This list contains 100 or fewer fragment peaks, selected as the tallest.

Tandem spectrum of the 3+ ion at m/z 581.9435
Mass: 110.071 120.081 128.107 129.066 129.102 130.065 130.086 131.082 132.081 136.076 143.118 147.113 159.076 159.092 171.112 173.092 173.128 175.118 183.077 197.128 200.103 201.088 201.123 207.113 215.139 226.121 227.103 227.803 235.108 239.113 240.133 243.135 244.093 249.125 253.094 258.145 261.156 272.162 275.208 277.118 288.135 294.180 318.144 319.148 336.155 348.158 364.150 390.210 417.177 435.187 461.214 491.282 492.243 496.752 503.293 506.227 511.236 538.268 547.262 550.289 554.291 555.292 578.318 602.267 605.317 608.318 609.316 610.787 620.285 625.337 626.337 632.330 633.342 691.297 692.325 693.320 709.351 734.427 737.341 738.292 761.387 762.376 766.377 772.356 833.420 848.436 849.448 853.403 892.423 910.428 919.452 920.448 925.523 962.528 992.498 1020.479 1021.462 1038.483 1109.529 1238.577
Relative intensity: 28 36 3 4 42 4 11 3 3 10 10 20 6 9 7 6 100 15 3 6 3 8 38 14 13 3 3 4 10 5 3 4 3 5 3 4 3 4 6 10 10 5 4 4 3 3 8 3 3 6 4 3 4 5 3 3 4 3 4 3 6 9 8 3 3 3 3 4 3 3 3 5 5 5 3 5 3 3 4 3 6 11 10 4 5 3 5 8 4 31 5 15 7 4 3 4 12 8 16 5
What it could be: {"SLASFEAQGSGMSSEKK": "99%"}
Precursor mass error: -3.3 ppm
Share of listed intensity explained: 60%
Peak labels: y(1) at 147.113; y(2) at 275.208; y(4) at 491.282; y(5) at 578.318; y(6) at 709.351; y(7) at 766.377; y(8) at 853.403; y(9) at 910.428; y(10) at 1038.483; y(11) at 1109.529; y(12) at 1238.577; y(13)++ at 693.320; y(15)++ at 772.356; b(2) at 201.123; b(3) at 272.162; y(1)-H2O at 129.102; y(1)-NH3 at 130.086; y(6)-NH3 at 692.325; y(9)-H2O at 892.423; y(10)-H2O at 1020.479; y(10)-NH3 at 1021.462; y(10)-NH3++ at 511.236; y(12)-H2O++ at 610.787; a(2) at 173.128; int AS-CO at 131.082; int AS at 159.076; int EA-CO at 173.092; int EA-H2O at 183.077; int AQ at 200.103; int EA at 201.088; int SF-CO at 207.113; int SF at 235.108; int EK-H2O at 240.133; int FE-CO at 249.125; int EK at 258.145; int FE at 277.118; int FEA at 348.158; int SFE at 364.150; int ASFE at 435.187; imm(F) at 120.081

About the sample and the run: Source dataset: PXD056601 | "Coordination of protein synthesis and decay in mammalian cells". Taxonomy: Mus musculus. Proteolysis was carried out with trypsin. The peptide ions were fragmented by HCD; the mass spectrometer was Orbitrap Exploris 480.